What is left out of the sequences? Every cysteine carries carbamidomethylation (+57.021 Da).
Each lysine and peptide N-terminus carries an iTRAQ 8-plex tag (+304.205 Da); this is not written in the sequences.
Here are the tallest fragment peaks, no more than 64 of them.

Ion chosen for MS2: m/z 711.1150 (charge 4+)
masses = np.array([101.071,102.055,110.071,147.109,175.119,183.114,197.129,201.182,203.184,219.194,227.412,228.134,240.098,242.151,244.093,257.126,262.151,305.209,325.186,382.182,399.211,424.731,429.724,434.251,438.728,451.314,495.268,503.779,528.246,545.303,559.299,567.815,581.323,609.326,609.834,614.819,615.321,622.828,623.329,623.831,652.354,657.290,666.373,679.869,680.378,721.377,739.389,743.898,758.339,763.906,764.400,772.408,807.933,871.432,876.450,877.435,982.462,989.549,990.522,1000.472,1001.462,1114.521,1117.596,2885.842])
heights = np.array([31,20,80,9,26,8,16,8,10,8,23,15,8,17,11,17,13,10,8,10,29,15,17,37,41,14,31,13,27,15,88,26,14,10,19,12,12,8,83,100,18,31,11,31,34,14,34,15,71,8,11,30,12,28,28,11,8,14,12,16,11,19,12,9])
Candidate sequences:
- EFASHLQQLQGALNELTEEHSR | 99%
Modifications: only the fixed ones
Molecular formula: C115[13C]7H193N36[15N]O41
Precursor mass error: -1.8 ppm
Bonds covered: 21 of 21
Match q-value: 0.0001
Precursor neutral mass: 2840.431 Da
Fragment ions:
101.07,imm(Q)
102.06,imm(E)
110.07,imm(H)
175.12,y1
228.13,int LN
242.15,int LQ
244.09,int NE
257.13,int QQ
262.15,y2
305.21,whole tag
382.18,y3-NH3
399.21,y3
429.72,b5-H2O++
434.25,b1
438.73,b5++
495.27,b6++
528.25,y4
559.30,b7++
581.32,b2
614.82,b8-NH3++
615.32,b8-NH3++ isotope
623.33,b8++
623.83,b8++ isotope
652.35,b3
657.29,y5
679.87,b9++
721.38,b4-H2O
739.39,b4
743.90,b10++
758.34,y6
763.91,b11-NH3++
772.41,b11++
807.93,b12++
871.43,y7
876.45,b5
982.46,y8-H2O
989.55,b6
1000.47,y8
1114.52,y9
1117.60,b7

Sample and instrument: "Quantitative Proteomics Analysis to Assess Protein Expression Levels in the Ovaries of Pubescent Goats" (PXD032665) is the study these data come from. Origin (species): Capra hircus. Sample conditions: strain: Anhui white goat; material: ovary; itraq mix: prepubertal and pubertal ovaries. The sample was digested using trypsin. Instrument: Q Exactive HF.